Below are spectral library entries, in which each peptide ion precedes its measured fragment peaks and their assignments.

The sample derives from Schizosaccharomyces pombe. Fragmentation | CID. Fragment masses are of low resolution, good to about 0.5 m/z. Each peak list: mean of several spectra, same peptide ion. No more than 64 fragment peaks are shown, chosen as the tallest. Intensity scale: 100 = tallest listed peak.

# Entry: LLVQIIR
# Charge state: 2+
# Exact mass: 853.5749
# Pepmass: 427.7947
         m/z    intensità assegnazione
       628.4          100           y5
       534.2           33
       529.3           30           y4
       227.1           24           b2
       315.0           20       y5(2+)
       199.2           18           a2
       629.4           16       y5 13C
       185.2           11
       401.4           11           y3
       288.3            8           y2
       410.2            6
       326.1            6           b3
       418.6            5
       567.3            5           b5
       203.0            5
       680.4            4           b6
       297.1            4
       741.4            4           y6
       530.5            4
       534.9            4
       187.2            4
       409.3            4
       419.3            3
       175.2            3           y1
       281.2            3
       215.1            3
       228.2            3
       420.0            3
       412.8            3
       391.9            3
       454.3            2           b4
       416.1            2
       411.4            2
       511.4            2
       421.3            2
       392.8            2
       475.0            2
       371.3            2
       550.3            2
       405.6            2
       548.2            1
       417.3            1
       402.4            1       y3 13C
       391.3            1
       681.4            1       b6 13C
       468.6            1
//
Reliability: 99%

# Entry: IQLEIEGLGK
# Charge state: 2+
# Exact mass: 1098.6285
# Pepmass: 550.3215
         m/z    intensità assegnazione
       858.4          100           y8
       859.5           25       y8 13C
       745.3           21           y7
       242.2           16           b2
       616.3           10           y6
       484.2            6           b4
       355.3            6           b3
       503.3            6           y5
       225.0            6        b2-17
       597.6            6
       374.3            5           y4
       896.5            4           b8
       746.4            4       y7 13C
       484.9            4
       514.1            4
       897.6            4
       465.0            3
       406.7            3
       493.9            3       y9(2+)
       607.9            3
       969.6            3        y9-17
       726.4            3           b6
       519.0            3
       515.2            3
       523.9            3
       776.1            3
       467.1            3        b4-17
       456.3            2           a4
       727.4            2
       221.1            2
       619.2            2
       701.4            2
       477.0            2
       511.6            2
       204.2            2           y2
       740.5            2
       573.5            2
       663.9            2
       506.1            2
       731.2            2
       829.3            2
       641.7            2
       869.8            2
       449.1            2
       591.1            2
       509.7            2
       587.5            2
       568.2            2
       574.1            2
       783.7            2
       368.9            2
       475.8            2
       598.6            2
       442.7            2
       498.5            2
       459.0            2
       662.4            1
       700.7            1
       208.2            1
       520.2            1
       637.2            1
       736.8            1
       708.2            1
       685.5            1
//
Reliability: 99%

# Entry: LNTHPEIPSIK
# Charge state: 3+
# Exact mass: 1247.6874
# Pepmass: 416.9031
         m/z    intensità assegnazione
       568.4          100      y10(2+)
       511.5           95       y9(2+)
       559.7           89
       392.4           73       y7(2+)
       407.4           43
       405.3           35
       569.0           32
       719.4           29
       560.4           23
       783.5           18           y7
       410.9           18     p-18(3+)
       399.0           15
       529.3           13
       444.3           12           y4
       591.4           12
       239.1           12
       381.2           11
       643.6           11
       398.2           10
       466.4            9           b4
       228.2            9           b2
       394.4            9    b7-18(2+)
       402.1            9
       460.8            8
       565.0            7
       401.3            7
       784.6            6       y7 13C
       380.2            6
       530.4            6
       542.6            6
       222.7            5
       328.1            5
       360.3            5
       408.5            5
       282.4            5
       403.2            5
       288.3            5
       493.7            5
       513.4            5
       395.4            5
       211.2            4
       404.2            4
       551.5            4
       478.2            4
       221.2            4
       557.4            4           y5
       396.4            4
       550.9            4
       657.3            3
       448.3            3        b4-18
       502.3            3
       337.9            3
       329.1            3
       489.7            3
       400.3            3
       573.0            3
       389.4            3
       386.2            3
       382.3            3
       495.3            3
       372.0            3
       406.0            3
       479.3            3
       449.3            2
//
Reliability: 99%

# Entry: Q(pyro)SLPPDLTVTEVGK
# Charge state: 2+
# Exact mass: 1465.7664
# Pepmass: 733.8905
         m/z    intensità assegnazione
       578.4          100      y11(2+)
      1263.6            8          b12
       533.4            6           y5
       441.3            5
       569.4            5   y11-18(2+)
       635.0            5      y12(2+)
       632.4            4           y6
       916.4            4        b9-18
      1058.6            4          y10
       724.6            4
       716.2            4
       715.5            4        y7-18
       846.5            3           y8
       835.4            3           b8
       934.5            2           b9
      1146.4            2
       621.3            2           b6
       303.3            2           y3
      1155.6            2          y11
       432.2            2           y4
       310.2            2
      1035.5            2          b10
       706.4            1
      1320.5            1
       720.2            1
//
Reliability: 99%

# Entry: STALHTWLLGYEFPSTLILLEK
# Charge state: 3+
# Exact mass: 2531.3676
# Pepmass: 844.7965
         m/z    intensità assegnazione
      1013.5          100           y9
       760.4           51      b13(2+)
      1014.6           49       y9 13C
       686.8           31      b12(2+)
      1160.6           28          y10
       581.1           28
      1016.6           23
      1072.8           22      b19(2+)
       751.6           21
      1129.3           19      b20(2+)
      1023.5           19           b9
       507.4           19       y9(2+)
       886.4           18
      1016.1           16      b18(2+)
       761.0           15
      1372.7           15          b12
       809.2           14      b14(2+)
      1161.4           14      y10 13C
      1193.9           13      b21(2+)
       994.4           13
       738.2           13
       747.1           13
       959.6           11      b17(2+)
      1289.7           11          y11
       809.7           11
      1520.8           11
      1130.2           10
      1519.6           10          b13
       704.1           10
       677.9           10   b12-18(2+)
       615.4           10           y5
       502.3           10           y4
       742.4           10
      1024.5           10       b9 13C
      1373.7           10      b12 13C
      1080.5            9 b10 or y18(2+)
       910.3            9           b8
      1162.6            9
      1032.6            8
      1120.1            8   b20-18(2+)
       695.1            8
       630.4            8
       724.2            8
      1017.1            8
       812.2            7      y14(2+)
       622.5            7      b11(2+)
      1073.5            7
       915.7            7
       962.9            7
       916.7            7
       737.5            6
       933.0            6
       810.2            6
       804.3            6
       869.3            6
       881.9            6
       950.6            6   b17-18(2+)
      1053.9            6
      1057.4            6
       755.6            6      y13(2+)
       791.3            6
       742.8            6
       678.6            6
       754.1            6
//
Reliability: 99%